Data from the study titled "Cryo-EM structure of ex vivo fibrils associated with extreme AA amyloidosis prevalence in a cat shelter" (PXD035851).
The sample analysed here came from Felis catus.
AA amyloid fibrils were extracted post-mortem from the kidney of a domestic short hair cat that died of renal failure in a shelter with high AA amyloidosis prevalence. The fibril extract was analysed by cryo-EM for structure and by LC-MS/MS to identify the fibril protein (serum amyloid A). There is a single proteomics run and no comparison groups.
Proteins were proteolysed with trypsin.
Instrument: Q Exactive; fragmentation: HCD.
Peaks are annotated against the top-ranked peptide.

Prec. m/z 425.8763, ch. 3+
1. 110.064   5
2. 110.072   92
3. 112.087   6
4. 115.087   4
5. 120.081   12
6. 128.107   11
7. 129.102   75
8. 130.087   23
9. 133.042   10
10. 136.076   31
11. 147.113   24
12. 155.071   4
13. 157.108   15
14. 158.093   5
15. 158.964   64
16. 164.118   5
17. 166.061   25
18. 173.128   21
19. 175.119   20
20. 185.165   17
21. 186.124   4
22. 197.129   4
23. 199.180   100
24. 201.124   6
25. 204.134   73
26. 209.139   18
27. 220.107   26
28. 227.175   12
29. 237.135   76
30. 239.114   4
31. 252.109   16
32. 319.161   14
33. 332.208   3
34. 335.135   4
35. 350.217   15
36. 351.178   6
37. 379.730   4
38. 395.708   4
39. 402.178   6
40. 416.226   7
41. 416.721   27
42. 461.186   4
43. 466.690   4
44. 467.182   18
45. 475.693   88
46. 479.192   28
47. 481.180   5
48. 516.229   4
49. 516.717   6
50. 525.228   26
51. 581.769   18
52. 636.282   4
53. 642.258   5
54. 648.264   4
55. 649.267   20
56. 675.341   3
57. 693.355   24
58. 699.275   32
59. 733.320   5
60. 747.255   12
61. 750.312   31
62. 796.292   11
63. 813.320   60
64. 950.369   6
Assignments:
147.11  y(1) +K
204.13  y(2) +G
319.16  y(3) +D
479.19  y(4) +C(cam)
642.26  y(5) +Y
699.28  y(6) +G
813.32  y(7) +N
475.69  y(8) 2+ +H
525.23  y(9) 2+ +V
581.77  y(10) 2+ +I
227.18  b(2) +LI
129.10  y(1)-H2O
130.09  y(1)-NH3
186.12  y(2)-H2O
461.19  y(4)-H2O
796.29  y(7)-NH3
466.69  y(8)-H2O 2+
467.18  y(8)-NH3 2+
516.72  y(9)-NH3 2+
199.18  a(2)
209.14  internal-VH-CO
237.14  internal-VH
252.11  internal-HN
335.14  internal-NGY
350.22  internal-IVH
351.18  internal-VHN
110.07  immonium H
133.04  immonium C(cam)
136.08  immonium Y
Assignment: LIVHNGYC(cam)DGK, probability 99%
Formula: C55H86N16O17S
Theoretical neutral mass: 1274.6078 Da
Intensity explained: 68%
Protein's organism: Felis catus